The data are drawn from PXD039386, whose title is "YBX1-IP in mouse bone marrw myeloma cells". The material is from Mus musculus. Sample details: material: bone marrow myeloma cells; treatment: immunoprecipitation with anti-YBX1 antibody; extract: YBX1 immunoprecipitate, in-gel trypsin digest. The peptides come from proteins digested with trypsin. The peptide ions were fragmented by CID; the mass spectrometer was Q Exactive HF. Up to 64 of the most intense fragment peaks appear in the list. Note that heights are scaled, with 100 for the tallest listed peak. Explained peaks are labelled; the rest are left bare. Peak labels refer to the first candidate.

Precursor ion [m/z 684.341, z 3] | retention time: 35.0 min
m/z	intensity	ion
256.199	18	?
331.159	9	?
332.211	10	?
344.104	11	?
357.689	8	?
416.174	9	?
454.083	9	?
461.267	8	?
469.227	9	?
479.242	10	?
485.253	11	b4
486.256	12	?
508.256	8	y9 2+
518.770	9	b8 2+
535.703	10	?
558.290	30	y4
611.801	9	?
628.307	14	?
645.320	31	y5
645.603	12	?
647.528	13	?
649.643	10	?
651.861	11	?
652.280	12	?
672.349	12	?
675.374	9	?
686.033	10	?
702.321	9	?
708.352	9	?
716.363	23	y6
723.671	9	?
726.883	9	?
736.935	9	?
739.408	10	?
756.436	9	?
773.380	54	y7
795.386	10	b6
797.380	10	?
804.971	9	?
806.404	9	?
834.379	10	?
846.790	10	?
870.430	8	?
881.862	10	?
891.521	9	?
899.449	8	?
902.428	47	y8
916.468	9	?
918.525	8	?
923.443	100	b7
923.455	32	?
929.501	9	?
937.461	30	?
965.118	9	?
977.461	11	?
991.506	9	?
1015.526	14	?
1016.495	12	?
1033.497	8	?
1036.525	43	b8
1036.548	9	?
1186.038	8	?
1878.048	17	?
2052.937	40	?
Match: SFHIFYQLIEGASPE(cam)QK [65%]; SFHIFYQLIEGASPEQK(cam) [10%]; other [25%]
The fragments leave the site open.
Measured neutral mass: 2050.001 Da